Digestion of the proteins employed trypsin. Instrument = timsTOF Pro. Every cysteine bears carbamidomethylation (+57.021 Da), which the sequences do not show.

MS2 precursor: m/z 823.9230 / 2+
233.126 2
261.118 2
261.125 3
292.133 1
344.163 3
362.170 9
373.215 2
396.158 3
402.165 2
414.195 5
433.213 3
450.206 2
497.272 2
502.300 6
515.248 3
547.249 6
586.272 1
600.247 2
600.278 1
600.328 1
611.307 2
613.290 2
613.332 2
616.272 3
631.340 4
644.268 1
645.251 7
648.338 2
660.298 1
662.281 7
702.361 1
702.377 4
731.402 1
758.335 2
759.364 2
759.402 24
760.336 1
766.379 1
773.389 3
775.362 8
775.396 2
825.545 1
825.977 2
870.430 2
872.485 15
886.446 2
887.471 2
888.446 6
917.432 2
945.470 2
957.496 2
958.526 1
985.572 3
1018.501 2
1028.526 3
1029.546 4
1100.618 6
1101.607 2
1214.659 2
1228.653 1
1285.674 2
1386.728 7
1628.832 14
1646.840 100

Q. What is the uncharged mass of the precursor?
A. A neutral mass of 1645.831 Da follows from (m/z − 1.00728) × 2.

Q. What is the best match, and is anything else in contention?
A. PYTANDLIGAEAGGAVK
Posterior probability: 99%

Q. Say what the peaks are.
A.
ion	m/z
a2	233.13
b2	261.13
b3-H2O	344.16
b3	362.17
TAND internal	402.17
b4	433.21
y6	502.30
b5	547.25
y7-H2O	613.33
y7	631.34
b6-H2O	644.27
b6-NH3	645.25
b6	662.28
y8	702.38
b7-NH3	758.34
y9	759.40
y16-H2O++	766.38
b7	775.36
y16++	775.40
b8-H2O	870.43
y10	872.49
b8	888.45
b9	945.47
y11	985.57
y13	1214.66
y14	1285.67
y15	1386.73
precursor	1646.84

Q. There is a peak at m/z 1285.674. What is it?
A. Peak at m/z 1285.674, assigned y14: the last 14 residues (ANDLIGAEAGGAVK), charge 1+.

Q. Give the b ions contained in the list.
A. b2, b3, b4, b5, b6, b7, b8 and b9.

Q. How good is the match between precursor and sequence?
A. Computed m/z 823.9229, giving +0.2 ppm error.